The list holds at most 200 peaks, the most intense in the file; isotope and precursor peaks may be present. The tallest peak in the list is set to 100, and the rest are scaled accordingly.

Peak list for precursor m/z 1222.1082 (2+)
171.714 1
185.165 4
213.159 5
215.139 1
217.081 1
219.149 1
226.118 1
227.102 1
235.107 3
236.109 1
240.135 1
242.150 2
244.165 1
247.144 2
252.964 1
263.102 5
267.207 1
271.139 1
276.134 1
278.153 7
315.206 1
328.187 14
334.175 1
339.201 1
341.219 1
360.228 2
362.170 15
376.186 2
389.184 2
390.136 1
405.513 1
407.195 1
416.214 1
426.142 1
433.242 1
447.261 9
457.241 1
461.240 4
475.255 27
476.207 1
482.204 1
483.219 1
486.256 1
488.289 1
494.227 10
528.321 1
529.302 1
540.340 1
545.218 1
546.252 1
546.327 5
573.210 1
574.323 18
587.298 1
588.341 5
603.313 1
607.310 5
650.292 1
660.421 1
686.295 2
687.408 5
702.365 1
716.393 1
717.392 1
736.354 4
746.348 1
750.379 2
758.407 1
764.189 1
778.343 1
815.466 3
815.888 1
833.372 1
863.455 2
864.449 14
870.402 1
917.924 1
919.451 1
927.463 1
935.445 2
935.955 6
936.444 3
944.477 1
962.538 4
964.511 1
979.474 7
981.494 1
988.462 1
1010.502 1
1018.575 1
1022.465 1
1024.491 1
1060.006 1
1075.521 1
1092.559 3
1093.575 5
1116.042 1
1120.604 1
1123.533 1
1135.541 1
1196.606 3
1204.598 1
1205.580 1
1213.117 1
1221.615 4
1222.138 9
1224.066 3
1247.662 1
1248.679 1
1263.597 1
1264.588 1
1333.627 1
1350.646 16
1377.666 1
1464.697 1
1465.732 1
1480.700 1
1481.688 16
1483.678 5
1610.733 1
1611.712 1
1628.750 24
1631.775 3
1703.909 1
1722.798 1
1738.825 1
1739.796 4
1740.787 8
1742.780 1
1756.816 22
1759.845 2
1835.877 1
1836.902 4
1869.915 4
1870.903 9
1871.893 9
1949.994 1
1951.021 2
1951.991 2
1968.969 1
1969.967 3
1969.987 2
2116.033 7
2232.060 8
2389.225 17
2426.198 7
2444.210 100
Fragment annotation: y2 at 278.153, y3 at 407.195, y4 at 494.227, y5 at 607.310, y6 at 736.354, y7 at 864.449, y8 at 979.474, y9 at 1092.559, y11 at 1350.646, y12 at 1481.688, y13 at 1628.750, y14 at 1756.816, y15++ at 935.445, y16 at 1968.969, y17 at 2116.033, y18++ at 1116.042, b2 at 213.159, b3 at 328.187, b4 at 475.255, b5 at 574.323, b6 at 687.408, b7 at 815.466, b8 at 962.538, b9 at 1093.575, b15 at 1836.902, b16 at 1949.994, y3-H2O at 389.184, y13-H2O at 1610.733, y14-NH3 at 1739.796, y14-NH3++ at 870.402, b4-H2O at 457.241, b10-H2O at 1204.598, b10-NH3 at 1205.580, b17-NH3++ at 1010.502, a2 at 185.165, a4 at 447.261, a5 at 546.327, internal SE at 217.081, internal FV-CO at 219.149, internal DF-CO at 235.107, internal IQ at 242.150, internal FV at 247.144, internal DF at 263.102, internal QF at 276.134, internal VIQ at 341.219, internal FVI at 360.228, internal VDF at 362.170, internal MEE at 390.136, internal VDFV at 461.240, internal EIDK at 486.256, internal FVIQ at 488.289, internal DF-CO M+1 at 236.109, y14-NH3 M+1 at 1740.787
Call: LVDFVIQFMEEIDKEISEMK
Assignment confidence: high, 99%
PTMs: none
Elemental formula: C110H175N23O35S2
Precursor error: -1.8 ppm
Explained intensity: 54%
From protein: Actin-related protein 2/3 complex subunit 4 (NEMVEDRAFT_v1g236559, A7RRG4)
Protein's organism: Nematostella vectensis
Measured neutral mass: 2442.202 Da
Stretches of unproven order: L1-V2, M19-K20

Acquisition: Taxonomy: Nematostella vectensis. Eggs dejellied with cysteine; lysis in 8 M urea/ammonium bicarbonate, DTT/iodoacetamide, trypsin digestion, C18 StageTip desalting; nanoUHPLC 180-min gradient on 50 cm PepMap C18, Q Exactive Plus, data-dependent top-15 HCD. Cleaved with trypsin. Charge deconvolution was applied to those fragments whose charge was readable.